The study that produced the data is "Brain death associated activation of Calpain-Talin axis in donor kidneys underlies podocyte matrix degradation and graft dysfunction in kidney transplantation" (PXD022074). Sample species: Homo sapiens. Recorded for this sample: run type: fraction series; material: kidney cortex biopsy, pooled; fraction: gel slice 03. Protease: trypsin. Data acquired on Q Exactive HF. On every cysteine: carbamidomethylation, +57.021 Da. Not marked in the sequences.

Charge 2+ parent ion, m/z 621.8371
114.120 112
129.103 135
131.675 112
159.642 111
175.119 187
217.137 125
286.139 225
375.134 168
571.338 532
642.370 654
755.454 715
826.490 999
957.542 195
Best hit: GDIMAIAPWIR
Confidence: 0.99
Modifications: none
Elemental formula: C57H91N15O14S
Source protein: Solute carrier family 23 member 1 (SLC23A1, Q9UHI7)
Organism: Homo sapiens
Measured neutral mass: 1241.660 Da
Order not shown by the fragments: G1-I3, P8-I10
Fragment ions: y7 at 826.490 | y6 at 755.454 | y5 at 642.370 | y4 at 571.338 | b3 at 286.139 | y8 at 957.542 | y1 at 175.119